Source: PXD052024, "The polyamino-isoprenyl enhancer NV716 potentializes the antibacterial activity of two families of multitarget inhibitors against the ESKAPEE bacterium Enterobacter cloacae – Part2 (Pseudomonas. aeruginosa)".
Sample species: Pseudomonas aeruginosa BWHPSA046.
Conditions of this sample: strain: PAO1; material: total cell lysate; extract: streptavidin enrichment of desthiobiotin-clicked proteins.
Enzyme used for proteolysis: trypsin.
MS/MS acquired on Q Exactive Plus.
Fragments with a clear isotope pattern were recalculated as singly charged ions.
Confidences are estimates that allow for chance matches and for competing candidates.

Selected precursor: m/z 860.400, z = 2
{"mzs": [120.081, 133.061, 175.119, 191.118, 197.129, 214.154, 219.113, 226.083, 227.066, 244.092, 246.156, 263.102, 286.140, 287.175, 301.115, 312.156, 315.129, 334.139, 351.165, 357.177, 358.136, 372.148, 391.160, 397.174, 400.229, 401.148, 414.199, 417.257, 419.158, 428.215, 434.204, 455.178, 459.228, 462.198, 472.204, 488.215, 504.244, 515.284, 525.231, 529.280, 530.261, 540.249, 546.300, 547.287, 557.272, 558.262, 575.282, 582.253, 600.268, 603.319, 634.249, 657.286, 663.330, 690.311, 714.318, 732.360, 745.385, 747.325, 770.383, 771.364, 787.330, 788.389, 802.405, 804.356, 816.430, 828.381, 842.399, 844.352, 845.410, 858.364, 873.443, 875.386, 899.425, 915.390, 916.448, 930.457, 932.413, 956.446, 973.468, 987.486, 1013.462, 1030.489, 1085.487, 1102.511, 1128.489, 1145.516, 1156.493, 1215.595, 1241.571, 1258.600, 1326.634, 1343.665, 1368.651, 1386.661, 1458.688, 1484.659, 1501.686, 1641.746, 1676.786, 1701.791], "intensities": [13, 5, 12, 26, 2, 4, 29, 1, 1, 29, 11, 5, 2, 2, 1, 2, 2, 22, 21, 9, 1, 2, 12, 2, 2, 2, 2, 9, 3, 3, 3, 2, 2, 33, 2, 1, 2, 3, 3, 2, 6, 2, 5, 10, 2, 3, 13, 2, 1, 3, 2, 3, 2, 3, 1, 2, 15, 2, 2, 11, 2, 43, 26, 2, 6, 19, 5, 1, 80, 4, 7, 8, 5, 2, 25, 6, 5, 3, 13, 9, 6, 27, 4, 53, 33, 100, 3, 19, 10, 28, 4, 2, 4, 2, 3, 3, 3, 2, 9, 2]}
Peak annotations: y7 (845.410); y10 (1102.511); GEG internal (244.092); y8 (916.448); y7-NH3 (828.381); imm F (120.081); y9 (973.468); y1 (175.119); b9 (875.386); y8-NH3 (899.425); y10-NH3 (1085.487); b9-NH3 (858.364); y9-NH3 (956.446); GEGA internal (315.129); b8-NH3 (787.330); b7 (747.325); b8 (804.356); GEG-H2O internal (226.083); y6-H2O (714.318); QGD internal (301.115)
Best match: QGLFDGEGALEQQGDR
Reliability: moderate
Other contenders: QGLDFGEGALEQQGDR (very weak)
Two adjacent residues could be the other way round.
Measured neutral mass: 1718.785 Da